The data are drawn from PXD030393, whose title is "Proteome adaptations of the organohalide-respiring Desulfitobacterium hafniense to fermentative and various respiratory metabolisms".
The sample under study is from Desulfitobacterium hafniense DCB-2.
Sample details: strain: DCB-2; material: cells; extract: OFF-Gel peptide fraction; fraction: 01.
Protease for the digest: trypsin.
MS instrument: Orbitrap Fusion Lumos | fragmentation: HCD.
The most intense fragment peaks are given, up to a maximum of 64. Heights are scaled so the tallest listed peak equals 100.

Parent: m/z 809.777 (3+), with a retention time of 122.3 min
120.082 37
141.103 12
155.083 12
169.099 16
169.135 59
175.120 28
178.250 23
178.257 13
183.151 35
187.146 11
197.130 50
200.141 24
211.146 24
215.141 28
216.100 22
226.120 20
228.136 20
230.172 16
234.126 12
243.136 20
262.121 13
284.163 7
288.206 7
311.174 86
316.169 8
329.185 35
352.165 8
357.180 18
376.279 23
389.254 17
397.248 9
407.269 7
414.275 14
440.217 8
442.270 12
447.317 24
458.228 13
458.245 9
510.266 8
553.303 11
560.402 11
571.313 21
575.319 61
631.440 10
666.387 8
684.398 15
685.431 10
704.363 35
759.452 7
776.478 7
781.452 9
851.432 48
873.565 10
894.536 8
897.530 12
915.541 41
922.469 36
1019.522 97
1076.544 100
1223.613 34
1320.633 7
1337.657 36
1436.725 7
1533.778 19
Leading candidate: LTNIEIPIPVNFGPAFEGETIR
Probability: 99%
Mods: none
Chemical formula: C112H175N27O33
Monoisotopic mass: 2426.2846 Da
Cleavages seen: 19 of 21
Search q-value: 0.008
From protein: CO-methylating acetyl-CoA synthase (Dhaf_2797, B8FXA2)
Organism: Desulfitobacterium hafniense
Residues whose order the peaks leave open: L1-T2, G18-E19
Interpreted peaks: 175.120: y1 +R | 288.206: y2 +I | 389.254: y3 +T | 575.319: y5 +GE | 704.363: y6 +E | 851.432: y7 +F | 922.469: y8 +A | 1019.522: y9 +P | 510.266: y9^2 | 1076.544: y10 +G | 1223.613: y11 +F | 1337.657: y12 +N | 1436.725: y13 +V | 1533.778: y14 +P | 215.141: b2 +LT | 329.185: b3 +N | 442.270: b4 +I | 571.313: b5 +E | 684.398: b6 +I | 781.452: b7 +P | 894.536: b8 +I | 1320.633: y12-17 | 197.130: b2-18 | 311.174: b3-18 | 553.303: b5-18 | 666.387: b6-18 | 187.146: a2 | 414.275: a4 | 141.103: internal PA-28 | 155.083: internal GP | 169.099: internal PA | 183.151: internal IP-28 | 200.141: internal NI-28 | 211.146: internal IP | 216.100: internal TN | 226.120: internal GPA | 228.136: internal NI | 234.126: internal NF-28 | 243.136: internal IE | 262.121: internal NF | 316.169: internal PAF | 357.180: internal NIE | 407.269: internal PIPV | 458.228: internal TNIE | 458.245: internal PVNF | 120.082: imm. F